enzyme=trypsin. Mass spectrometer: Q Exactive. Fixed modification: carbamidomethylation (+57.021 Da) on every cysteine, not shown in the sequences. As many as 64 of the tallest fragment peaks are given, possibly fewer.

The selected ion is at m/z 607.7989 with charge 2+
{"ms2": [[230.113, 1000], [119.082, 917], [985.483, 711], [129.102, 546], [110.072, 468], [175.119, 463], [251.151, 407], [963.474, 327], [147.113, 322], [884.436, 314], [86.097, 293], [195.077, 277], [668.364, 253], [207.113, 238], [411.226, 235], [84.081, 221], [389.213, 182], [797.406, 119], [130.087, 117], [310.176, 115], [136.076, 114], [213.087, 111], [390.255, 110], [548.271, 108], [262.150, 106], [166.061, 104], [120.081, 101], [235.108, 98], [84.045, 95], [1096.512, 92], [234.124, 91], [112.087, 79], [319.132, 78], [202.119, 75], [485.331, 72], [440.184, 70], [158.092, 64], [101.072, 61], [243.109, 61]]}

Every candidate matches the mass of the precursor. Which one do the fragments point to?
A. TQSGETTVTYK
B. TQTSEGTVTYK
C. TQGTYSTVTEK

B = TQTSEGTVTYK.

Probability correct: 0.99
Ion assignments: 230.113 -> b_2, 985.483 -> y_9, 129.102 -> y_1-H2O, 147.113 -> y_1, 884.436 -> y_8, 668.364 -> y_6, 411.226 -> y_3, 84.081 -> immonium K-NH3, 797.406 -> y_7, 130.087 -> y_1-NH3, 310.176 -> y_2, 136.076 -> immonium Y, 213.087 -> b_2-NH3, 548.271 -> y_10-H2O^2+, 84.045 -> immonium E-H2O, 1096.512 -> y_10-NH3, 202.119 -> a_2, 101.072 -> immonium Q